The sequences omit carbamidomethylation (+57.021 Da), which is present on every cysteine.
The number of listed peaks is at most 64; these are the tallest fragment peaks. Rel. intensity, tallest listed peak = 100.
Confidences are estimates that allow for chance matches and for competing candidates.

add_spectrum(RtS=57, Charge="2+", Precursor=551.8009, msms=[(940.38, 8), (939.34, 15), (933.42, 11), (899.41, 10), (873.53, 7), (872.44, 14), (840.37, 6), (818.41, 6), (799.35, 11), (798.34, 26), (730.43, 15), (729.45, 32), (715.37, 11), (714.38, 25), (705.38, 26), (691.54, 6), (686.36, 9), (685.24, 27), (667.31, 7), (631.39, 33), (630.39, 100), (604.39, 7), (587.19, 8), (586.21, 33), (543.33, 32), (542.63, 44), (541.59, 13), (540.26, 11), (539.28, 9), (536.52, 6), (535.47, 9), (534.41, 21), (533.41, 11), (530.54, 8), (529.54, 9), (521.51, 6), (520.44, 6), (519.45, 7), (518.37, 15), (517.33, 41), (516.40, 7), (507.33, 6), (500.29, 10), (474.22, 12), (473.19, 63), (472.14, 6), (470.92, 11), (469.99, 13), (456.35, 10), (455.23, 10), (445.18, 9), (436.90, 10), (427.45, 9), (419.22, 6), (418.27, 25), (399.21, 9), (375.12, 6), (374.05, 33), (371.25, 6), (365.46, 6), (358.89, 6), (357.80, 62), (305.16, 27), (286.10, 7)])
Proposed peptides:
  DDE(me)VIVLTGK - 0.80
Precursor neutral mass: 1101.587 Da
Peak labels: y3 = 305.16 | b3 = 374.05 | b3 M+1 = 375.12 | y4 = 418.27 | y4 M+1 = 419.22 | y8(2+) = 436.90 | a4 = 445.18 | b4-H2O = 455.23 | b4 = 473.19 | b4 M+1 = 474.22 | y5-NH3 = 500.29 | y5 = 517.33 | y5 M+1 = 518.37 | prec-H2O(2+) = 542.63 | b5 = 586.21 | b5 M+1 = 587.19 | y6 = 630.39 | y6 M+1 = 631.39 | b6-H2O = 667.31 | b6 = 685.24 | b6 M+1 = 686.36 | y7 = 729.45 | y7 M+1 = 730.43 | b7 = 798.34 | b7 M+1 = 799.35 | y8 = 872.44 | y8 M+1 = 873.53 | b8 = 899.41

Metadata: Proteolysis was carried out with trypsin. Acquired on LTQ Orbitrap Velos. The fragment scans are low resolution (about ±0.5 m/z).